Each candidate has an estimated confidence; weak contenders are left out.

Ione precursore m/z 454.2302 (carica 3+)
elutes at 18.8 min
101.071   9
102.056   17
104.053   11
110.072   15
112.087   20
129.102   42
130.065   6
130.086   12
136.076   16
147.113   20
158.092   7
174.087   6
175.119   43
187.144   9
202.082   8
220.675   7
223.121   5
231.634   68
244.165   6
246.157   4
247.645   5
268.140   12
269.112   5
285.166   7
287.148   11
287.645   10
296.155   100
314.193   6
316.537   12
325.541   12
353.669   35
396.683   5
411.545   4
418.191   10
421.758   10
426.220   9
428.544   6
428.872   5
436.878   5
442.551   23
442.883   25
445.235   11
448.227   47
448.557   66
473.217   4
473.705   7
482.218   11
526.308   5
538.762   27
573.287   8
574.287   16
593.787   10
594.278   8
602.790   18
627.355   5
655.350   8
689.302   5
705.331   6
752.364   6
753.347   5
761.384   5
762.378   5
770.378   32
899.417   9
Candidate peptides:
1. QRLQEDEMRR 0.99
Mods: none; Theoretical neutral mass: 1359.6677 Da; Share of listed intensity explained: 66%; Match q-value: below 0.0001; Protein: UBX domain-containing protein 1 (UBXN1, Q04323); Location: 136-145; Measured neutral mass: 1359.669 Da
Peak assignments: a1 (101.071) | immonium E (102.056) | immonium M (104.053) | immonium R-NH3 (112.087) | y1-NH3 (158.092) | y1 (175.119) | y3-NH3^2 (223.121) | y3^2 (231.634) | b2-NH3 (268.140) | b2 (285.166) | y4-H2O^2 (287.148) | y4-NH3^2 (287.645) | y4^2 (296.155) | y2-NH3 (314.193) | y5^2 (353.669) | y9^3 (411.545) | y6^2 (418.191) | y3-NH3 (445.235) | prec-H2O^3 (448.227) | prec-NH3^3 (448.557) | y7-H2O^2 (473.217) | y7-NH3^2 (473.705) | y7^2 (482.218) | b4 (526.308) | y8^2 (538.762) | y4-H2O (573.287) | b9^2 (593.787) | a5 (627.355) | b5 (655.350) | y5-NH3 (689.302) | b6-H2O (752.364) | b6-NH3 (753.347) | b6 (770.378) | b7 (899.417)

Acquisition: Species of origin: Homo sapiens. Sample conditions: strain: HEK293; material: cell lysate; extract: GFP-Trap affinity pull-down. Enzyme used for proteolysis: trypsin. Spectra were acquired by HCD fragmentation; the instrument was Q Exactive HF-X.